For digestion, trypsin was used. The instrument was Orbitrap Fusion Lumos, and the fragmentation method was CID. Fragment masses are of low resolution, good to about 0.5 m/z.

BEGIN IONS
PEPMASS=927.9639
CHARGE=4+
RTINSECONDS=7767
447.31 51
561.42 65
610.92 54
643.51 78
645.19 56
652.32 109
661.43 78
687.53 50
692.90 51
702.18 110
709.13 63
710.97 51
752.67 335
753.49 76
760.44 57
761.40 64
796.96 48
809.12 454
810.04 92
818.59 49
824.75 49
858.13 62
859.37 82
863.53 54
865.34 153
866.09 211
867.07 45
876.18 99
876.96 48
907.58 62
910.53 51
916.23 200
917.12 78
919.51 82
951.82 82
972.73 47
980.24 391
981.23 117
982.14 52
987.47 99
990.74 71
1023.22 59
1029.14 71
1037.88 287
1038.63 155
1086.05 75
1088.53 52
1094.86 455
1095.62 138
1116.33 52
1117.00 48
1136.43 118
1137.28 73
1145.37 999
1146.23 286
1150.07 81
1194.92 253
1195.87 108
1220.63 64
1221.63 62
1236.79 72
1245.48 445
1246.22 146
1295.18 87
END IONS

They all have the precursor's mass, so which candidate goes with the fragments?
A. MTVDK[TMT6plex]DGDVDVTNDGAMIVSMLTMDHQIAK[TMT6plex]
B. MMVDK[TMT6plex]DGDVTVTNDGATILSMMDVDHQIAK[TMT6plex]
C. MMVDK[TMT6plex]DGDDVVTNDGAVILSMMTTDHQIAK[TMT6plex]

Candidate B: MMVDK[TMT6plex]DGDVTVTNDGATILSMMDVDHQIAK[TMT6plex].

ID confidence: 99%
Peak assignments: 447.31 y2, 561.42 b8^2, 610.92 b9^2, 661.43 b10^2, 710.97 b11^2, 752.67 y11^2, 761.40 b12^2, 809.12 y12^2, 818.59 b13^2, 876.18 b14^2, 916.23 y14^2, 951.82 y15^2, 980.24 y16^2, 990.74 b17^2, 1037.88 y17^2 or b18-18^2, 1094.86 y18^2, 1145.37 y19^2, 1194.92 y20^2, 1220.63 b9, 1221.63 b9+i, 1245.48 y21^2